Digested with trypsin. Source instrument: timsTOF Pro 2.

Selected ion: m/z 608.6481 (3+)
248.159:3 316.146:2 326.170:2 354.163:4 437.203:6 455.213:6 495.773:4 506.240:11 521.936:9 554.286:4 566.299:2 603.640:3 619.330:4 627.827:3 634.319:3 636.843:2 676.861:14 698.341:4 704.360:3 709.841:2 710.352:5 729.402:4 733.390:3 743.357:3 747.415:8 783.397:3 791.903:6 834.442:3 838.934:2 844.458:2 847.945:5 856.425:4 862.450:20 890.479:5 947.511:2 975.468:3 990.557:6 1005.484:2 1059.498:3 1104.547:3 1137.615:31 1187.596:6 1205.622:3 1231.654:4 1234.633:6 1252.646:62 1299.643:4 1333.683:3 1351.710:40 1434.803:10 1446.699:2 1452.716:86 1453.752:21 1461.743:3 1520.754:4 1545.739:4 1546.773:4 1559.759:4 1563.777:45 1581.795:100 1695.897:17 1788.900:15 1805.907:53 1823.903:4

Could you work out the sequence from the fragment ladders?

The precursor, m/z 608.6481 with charge state 3+, has neutral mass 1822.922 Da.

y ions in order from the C-terminus, measured from water plus a proton (19.018):
y2 248.159: +229.141 = perhaps K + T (order unknown)
y4 506.240: +258.081 = a mass that would fit E + E
y5 619.330: +113.090 = L/I
y6 747.415: +128.085 = K
y7 862.450: +115.035 = D
y8 990.557: +128.107 = K
y9 1137.615: +147.058 = F
y10 1252.646: +115.031 = D
y11 1351.710: +99.064 = V
y13 1581.795: +230.085 = perhaps E + T (order unknown)
Remainder from the last y ion to MH+: 242.13 = perhaps E + L/I, or K + N (order unknown)

Putting the steps together: [gap 242.13][gap 230.085]VDFKDKL[gap 258.081][gap 229.141]. This is not a full sequence. L = Leu or Ile.

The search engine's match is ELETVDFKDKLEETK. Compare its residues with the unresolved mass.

Gap 242.13 -> EL (242.127)
Gap 230.085 -> ET (230.090)
Gap 258.081 -> EE (258.085)
Gap 229.141 -> TK (229.143)
The whole peptide comes to 1822.920 Da, against 1822.922 measured.

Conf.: 99%
Peak identities:
mz,ion
248.159,y2
354.163,b3-18
455.213,b4-18
495.773,y8^2
506.240,y4
554.286,b5-18
619.330,y5
729.402,y6-18
747.415,y6
838.934,y14-18^2
847.945,y14^2
862.450,y7
990.557,y8
1059.498,b9-18
1137.615,y9
1187.596,b10-18
1205.622,b10
1234.633,y10-18
1252.646,y10
1333.683,y11-18
1351.710,y11
1559.759,b13-17
1563.777,y13-18
1581.795,y13